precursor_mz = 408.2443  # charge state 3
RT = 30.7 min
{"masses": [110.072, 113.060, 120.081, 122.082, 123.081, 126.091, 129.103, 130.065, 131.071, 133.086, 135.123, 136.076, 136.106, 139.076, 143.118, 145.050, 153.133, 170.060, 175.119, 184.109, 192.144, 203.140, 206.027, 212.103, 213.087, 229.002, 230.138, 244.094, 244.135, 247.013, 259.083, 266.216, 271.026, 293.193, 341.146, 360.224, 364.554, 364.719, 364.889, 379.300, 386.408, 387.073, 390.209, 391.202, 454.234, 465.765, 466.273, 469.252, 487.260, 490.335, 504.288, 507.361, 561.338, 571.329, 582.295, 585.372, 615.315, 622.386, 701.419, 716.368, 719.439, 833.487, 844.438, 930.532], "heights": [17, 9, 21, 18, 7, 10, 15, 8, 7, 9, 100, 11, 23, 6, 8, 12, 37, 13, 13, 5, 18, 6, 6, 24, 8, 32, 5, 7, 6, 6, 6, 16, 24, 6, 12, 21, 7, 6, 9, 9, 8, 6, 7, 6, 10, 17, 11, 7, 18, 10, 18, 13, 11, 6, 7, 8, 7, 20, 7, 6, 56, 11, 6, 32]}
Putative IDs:
- TGK[Label:13C(6)]PNPDQLLK[Label:13C(6)] [0.99]
Molecular formula: C41[13C]12H91N15O17
Calculated monoisotopic mass: 1221.7120 Da
Matched intensity: 52%
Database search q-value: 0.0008
From protein: 3-hydroxyanthranilate 3,4-dioxygenase (Haao, Q78JT3)
Organism: Mus musculus
Measured neutral mass: 1221.711 Da
Order not fixed by the main ion series: G2-K3
Fragment ions: y1-H2O at 135.12 | y1-NH3 at 136.11 | y1 at 153.13 | b5-NH3^2+ at 244.14 | y2 at 266.22 | b3 at 293.19 | int(PDQ) at 341.15 | y6^2+ at 360.22 | y3 at 379.30 | int(PDQL) at 454.23 | y8^2+ at 465.77 | b5-NH3 at 487.26 | y4-NH3 at 490.34 | b5 at 504.29 | y4 at 507.36 | y10^2+ at 561.34 | y5 at 622.39 | y6-H2O at 701.42 | b7 at 716.37 | y6 at 719.44 | y7 at 833.49 | b8 at 844.44 | y8 at 930.53

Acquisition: The sample originates from Mus musculus. The study asks how the mitochondrial enzyme ACSF3 drives daily rhythms of protein lysine malonylation and hepatic metabolism. Livers from control shRNA and Acsf3 knockdown mice were collected around the clock, spiked with a common heavy SILAC liver reference, and malonylated peptides were enriched and quantified. Recorded for this sample: material: liver; genotype: Acsf3 knockdown (sh-Acsf3); time: 21 hour; extract: anti-malonyl-lysine antibody enrichment; spike-in: heavy SILAC liver reference mix. For digestion, trypsin was used. MS2 spectra: HCD, acquired on Orbitrap Exploris 480.